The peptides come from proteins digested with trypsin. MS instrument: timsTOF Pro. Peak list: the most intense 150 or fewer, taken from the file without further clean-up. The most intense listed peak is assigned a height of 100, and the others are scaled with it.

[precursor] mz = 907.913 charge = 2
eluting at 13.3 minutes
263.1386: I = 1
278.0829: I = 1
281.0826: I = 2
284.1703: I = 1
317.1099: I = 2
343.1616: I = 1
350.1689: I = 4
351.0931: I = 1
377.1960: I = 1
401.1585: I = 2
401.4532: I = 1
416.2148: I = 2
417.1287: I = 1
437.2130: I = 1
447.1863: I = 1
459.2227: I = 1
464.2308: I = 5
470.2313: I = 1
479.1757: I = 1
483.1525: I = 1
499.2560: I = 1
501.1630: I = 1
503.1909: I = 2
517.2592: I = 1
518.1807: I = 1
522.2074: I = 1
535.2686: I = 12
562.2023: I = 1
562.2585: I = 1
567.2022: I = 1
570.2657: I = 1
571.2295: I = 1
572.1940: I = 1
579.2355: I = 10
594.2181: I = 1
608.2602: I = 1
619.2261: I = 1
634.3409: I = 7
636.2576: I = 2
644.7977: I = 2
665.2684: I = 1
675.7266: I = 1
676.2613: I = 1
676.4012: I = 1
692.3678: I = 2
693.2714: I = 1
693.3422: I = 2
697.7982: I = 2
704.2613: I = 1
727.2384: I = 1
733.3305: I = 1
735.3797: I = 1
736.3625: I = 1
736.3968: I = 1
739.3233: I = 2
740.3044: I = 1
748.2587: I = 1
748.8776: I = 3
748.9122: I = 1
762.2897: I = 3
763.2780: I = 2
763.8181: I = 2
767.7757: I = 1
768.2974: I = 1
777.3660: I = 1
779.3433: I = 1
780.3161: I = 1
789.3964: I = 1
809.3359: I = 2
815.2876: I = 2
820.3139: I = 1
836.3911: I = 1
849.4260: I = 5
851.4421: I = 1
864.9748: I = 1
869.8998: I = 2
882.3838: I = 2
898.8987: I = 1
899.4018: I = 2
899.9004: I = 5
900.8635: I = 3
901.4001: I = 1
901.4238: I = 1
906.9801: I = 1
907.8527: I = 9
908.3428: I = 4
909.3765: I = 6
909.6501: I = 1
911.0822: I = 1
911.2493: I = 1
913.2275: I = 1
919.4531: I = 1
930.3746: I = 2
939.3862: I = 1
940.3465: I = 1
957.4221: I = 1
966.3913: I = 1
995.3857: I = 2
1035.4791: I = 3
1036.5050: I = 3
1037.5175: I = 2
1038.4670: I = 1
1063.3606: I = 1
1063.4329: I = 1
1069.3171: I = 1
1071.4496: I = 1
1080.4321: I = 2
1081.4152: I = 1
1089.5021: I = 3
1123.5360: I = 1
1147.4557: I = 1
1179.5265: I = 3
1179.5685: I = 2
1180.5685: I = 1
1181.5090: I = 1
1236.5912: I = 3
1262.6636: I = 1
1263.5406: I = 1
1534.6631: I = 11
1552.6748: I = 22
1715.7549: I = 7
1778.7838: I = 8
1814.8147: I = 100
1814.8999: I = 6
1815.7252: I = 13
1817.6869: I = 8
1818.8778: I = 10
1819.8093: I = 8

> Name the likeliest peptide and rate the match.
VYSNDGGSWNTVASTEK - 0.99

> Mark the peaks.
mz,ion
263.1386,b2
317.1099,internal SND
350.1689,b3
377.1960,y3
416.2148,y8-H2O++
447.1863,b4-NH3
464.2308,y4
517.2592,y5-H2O
535.2686,y5
562.2023,b5-NH3
579.2355,b5
608.2602,a6
619.2261,b6-NH3
634.3409,y6
636.2576,b6
676.2613,b7-NH3
693.2714,b7
733.3305,y14++
735.3797,y7
762.2897,b8-H2O
763.2780,b8-NH3
780.3161,b8
849.4260,y8
898.8987,precursor-H2O++
899.4018,precursor-NH3++
966.3913,b9
1080.4321,b10
1179.5685,y11
1180.5685,y11 M+1
1236.5912,y12
1263.5406,b12-NH3
1534.6631,y15-H2O
1552.6748,y15
1715.7549,y16
1814.8147,precursor

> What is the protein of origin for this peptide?
Outer membrane autotransporter barrel domain protein (Amuc_0687, B2UPY9), residues 317 to 333.

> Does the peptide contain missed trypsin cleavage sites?
None.

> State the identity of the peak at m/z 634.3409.
The peak at m/z 634.3409 belongs to y6, i.e. the last 6 residues (VASTEK), charge 1+.

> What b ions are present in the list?
b2, b3, b5, b6, b7, b8, b9 and b10.